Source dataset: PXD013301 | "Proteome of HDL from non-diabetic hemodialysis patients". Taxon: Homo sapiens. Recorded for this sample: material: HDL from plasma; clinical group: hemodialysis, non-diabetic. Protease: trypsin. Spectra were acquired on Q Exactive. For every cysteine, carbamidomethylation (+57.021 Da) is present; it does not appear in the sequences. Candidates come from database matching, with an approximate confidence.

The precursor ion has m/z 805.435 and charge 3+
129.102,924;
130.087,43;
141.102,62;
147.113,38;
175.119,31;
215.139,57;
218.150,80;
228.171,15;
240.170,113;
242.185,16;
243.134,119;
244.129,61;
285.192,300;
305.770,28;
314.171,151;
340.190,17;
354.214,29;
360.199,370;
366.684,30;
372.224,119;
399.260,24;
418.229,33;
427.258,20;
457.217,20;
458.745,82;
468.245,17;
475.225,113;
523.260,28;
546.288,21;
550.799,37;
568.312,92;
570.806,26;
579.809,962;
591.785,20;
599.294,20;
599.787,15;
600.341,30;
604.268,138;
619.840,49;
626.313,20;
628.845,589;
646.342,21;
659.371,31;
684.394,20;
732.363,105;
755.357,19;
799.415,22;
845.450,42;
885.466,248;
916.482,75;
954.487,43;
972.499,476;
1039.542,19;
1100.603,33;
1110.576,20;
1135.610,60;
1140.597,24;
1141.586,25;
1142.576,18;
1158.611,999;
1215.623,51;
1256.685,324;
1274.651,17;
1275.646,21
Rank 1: unassigned